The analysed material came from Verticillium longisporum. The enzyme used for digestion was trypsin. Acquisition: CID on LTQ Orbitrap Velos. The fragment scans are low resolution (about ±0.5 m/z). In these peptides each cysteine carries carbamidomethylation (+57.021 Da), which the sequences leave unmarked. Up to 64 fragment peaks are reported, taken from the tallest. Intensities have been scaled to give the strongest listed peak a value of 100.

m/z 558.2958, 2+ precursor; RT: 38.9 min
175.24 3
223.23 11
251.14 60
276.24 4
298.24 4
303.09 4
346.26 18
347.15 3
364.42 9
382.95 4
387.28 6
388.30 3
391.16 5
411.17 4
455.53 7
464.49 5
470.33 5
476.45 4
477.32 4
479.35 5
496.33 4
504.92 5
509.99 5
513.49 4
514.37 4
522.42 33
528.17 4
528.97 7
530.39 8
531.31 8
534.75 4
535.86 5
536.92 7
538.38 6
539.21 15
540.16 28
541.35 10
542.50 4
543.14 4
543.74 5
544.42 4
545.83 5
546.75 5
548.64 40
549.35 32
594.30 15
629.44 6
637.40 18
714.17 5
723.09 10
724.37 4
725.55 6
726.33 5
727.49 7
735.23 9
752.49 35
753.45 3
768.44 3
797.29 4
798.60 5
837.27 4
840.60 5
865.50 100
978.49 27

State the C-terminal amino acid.
Arginine (R).

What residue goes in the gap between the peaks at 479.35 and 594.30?
The gap equals 114.95 and corresponds to aspartate (D), which has a residue mass of 115.03.

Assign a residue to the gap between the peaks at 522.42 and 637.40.
The difference is 114.98, which corresponds to aspartate (D), residue mass 115.03.

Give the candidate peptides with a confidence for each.
HLIDDFVTR [very high]

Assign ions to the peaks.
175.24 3 y1
223.23 11 a2
251.14 60 b2
276.24 4 y2
298.24 4 none
303.09 4 none
346.26 18 b3-H2O
347.15 3 none
364.42 9 b3
382.95 4 none
387.28 6 none
388.30 3 none
391.16 5 none
411.17 4 none
455.53 7 none
464.49 5 none
470.33 5 none
476.45 4 none
477.32 4 none
479.35 5 b4
496.33 4 none
504.92 5 none
509.99 5 none
513.49 4 none
514.37 4 none
522.42 33 y4
528.17 4 none
528.97 7 none
530.39 8 none
531.31 8 none
534.75 4 none
535.86 5 none
536.92 7 none
538.38 6 none
539.21 15 none
540.16 28 none
541.35 10 none
542.50 4 none
543.14 4 none
543.74 5 none
544.42 4 none
545.83 5 none
546.75 5 none
548.64 40 none
549.35 32 p-H2O^2+
594.30 15 b5
629.44 6 none
637.40 18 y5
714.17 5 none
723.09 10 none
724.37 4 none
725.55 6 none
726.33 5 none
727.49 7 none
735.23 9 none
752.49 35 y6
753.45 3 y6 13C
768.44 3 none
797.29 4 none
798.60 5 none
837.27 4 none
840.60 5 b7
865.50 100 y7
978.49 27 y8

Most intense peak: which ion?
The peak at m/z 865.50 is assigned to y7, which represents the last 7 residues (IDDFVTR), charge 1+.